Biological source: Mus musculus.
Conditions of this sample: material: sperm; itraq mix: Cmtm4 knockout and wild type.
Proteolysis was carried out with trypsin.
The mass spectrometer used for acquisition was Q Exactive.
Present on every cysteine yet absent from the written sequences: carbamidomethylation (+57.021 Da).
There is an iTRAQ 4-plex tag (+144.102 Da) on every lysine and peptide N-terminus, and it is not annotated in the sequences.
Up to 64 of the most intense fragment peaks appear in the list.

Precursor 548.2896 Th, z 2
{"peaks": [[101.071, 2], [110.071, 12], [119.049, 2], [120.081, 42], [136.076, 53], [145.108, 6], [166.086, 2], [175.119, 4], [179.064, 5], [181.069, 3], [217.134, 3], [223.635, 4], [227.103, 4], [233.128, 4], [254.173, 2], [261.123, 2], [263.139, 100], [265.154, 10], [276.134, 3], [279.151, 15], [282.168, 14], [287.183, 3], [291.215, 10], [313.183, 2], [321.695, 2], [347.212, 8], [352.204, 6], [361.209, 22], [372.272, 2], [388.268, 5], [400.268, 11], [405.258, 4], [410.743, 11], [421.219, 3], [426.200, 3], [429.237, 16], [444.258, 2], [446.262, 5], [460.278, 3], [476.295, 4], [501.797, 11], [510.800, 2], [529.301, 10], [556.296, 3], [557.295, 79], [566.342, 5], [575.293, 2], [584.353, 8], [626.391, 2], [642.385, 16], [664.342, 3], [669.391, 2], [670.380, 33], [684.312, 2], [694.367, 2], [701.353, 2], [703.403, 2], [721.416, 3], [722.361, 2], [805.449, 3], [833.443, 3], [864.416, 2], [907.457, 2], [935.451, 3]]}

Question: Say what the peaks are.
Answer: 166.086: y_1; 263.139: y_2; 426.200: y_3; 282.168: b_1; 429.237: b_2; 557.295: b_3; 670.380: b_4; 833.443: b_5; 254.173: a_1; 529.301: a_3; 642.385: a_4; 805.449: a_5; 233.128: internal YP-28; 261.123: internal YP; 276.134: internal FQ; 101.071: Imm-Q; 110.071: Imm-H; 120.081: Imm-F; 136.076: Imm-Y; 145.108: tag ion

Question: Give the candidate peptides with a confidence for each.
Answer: HFQIYPF
Match confidence: very likely
Competing matches: none in contention

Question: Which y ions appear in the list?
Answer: y1, y2 and y3.

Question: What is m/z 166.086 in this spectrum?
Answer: The ion y_1 accounts for m/z 166.086: the last residue (F), charge 1+.

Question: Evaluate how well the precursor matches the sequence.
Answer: Referenced to the computed m/z of 548.2908, the error is -2.2 ppm.

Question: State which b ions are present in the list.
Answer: b1, b2, b3, b4 and b5.